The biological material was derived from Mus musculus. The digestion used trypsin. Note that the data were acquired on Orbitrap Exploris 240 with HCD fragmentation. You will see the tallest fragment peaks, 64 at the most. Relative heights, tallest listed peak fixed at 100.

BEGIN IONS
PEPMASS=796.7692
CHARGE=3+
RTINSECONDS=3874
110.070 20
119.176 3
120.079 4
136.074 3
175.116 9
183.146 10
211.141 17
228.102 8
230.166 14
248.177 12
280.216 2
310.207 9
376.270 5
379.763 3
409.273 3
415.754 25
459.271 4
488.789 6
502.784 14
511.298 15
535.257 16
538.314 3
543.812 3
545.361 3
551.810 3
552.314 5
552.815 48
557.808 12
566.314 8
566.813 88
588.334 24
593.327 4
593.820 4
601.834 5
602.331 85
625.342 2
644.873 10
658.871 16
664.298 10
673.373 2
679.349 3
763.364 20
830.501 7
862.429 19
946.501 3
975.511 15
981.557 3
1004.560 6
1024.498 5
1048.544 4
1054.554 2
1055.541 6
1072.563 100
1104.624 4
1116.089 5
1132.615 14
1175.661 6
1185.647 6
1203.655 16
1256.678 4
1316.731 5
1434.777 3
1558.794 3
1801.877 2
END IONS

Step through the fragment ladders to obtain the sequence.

The precursor ion (m/z 796.7692, charge 3+) has a neutral mass of 2387.286 Da.

y-ion ladder, read starting at the C-terminus, from H2O plus a proton (19.018):
y1 175.116: +156.098 = R
y ion 535.257: +360.141 = an open gap
y ion 664.298: +129.041 = E
y ion 763.364: +99.066 = V
y ion 862.429: +99.065 = V
y ion 975.511: +113.082 = L/I
y ion 1072.563: +97.052 = P
y ion 1185.647: +113.084 = L/I
y ion 1256.678: +71.031 = A
y ion 1558.794: +302.116 = an open gap
y ion 1801.877: +243.083 = perhaps D + Q, or E + N, or G + W (order unknown)
From the last y ion to the intact peptide (MH+): 586.42 = K(+229.16) with the terminal +229.16

b series read N-terminus first; origin at a proton (1.007):
b ion 830.501: +829.494 = an open gap
b ion 1004.560: +174.059 = possibly S + S
b ion 1132.615: +128.055 = Q
b ion 1203.655: +71.040 = A
b ion 1316.731: +113.076 = L/I

Combined: [TMT6plex]-K[TMT6plex][243.083 Da][174.059 Da]QALPLVVE[360.141 Da]R. These steps give only the mass of each gap. Mass does not tell L from I, so L stands for either.

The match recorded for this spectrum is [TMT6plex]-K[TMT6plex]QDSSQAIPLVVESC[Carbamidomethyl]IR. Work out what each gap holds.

243.083 Da is QD, whose residues add up to 243.086.
174.059 Da is SS, whose residues add up to 174.064.
360.141 Da is SC[Carbamidomethyl]I, whose residues add up to 360.147.
The whole peptide comes to 2387.325 Da, against 2387.286 measured.

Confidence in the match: 99%
Assigned peaks:
175.116	y(1)+
535.257	y(4)+
664.298	y(5)+
763.364	y(6)+
862.429	y(7)+
975.511	y(8)+
1072.563	y(9)+
1185.647	y(10)+
593.327	y(10)++
1256.678	y(11)+
1558.794	y(14)+
1801.877	y(16)+
830.501	b(3)+
415.754	b(3)++
459.271	b(4)++
1004.560	b(5)+
502.784	b(5)++
1132.615	b(6)+
566.813	b(6)++
1203.655	b(7)+
602.331	b(7)++
1316.731	b(8)+
658.871	b(8)++
1054.554	y(9)-H2O+
1055.541	y(9)-NH3+
557.808	b(6)-H2O++
593.820	b(7)-NH3++
1104.624	a(6)+
1175.661	a(7)+
183.146	int(IP-CO)
211.141	int(IP)
310.207	int(PLV)
409.273	int(PLVV)
538.314	int(PLVVE)
625.342	int(PLVVES)
230.166	intact tag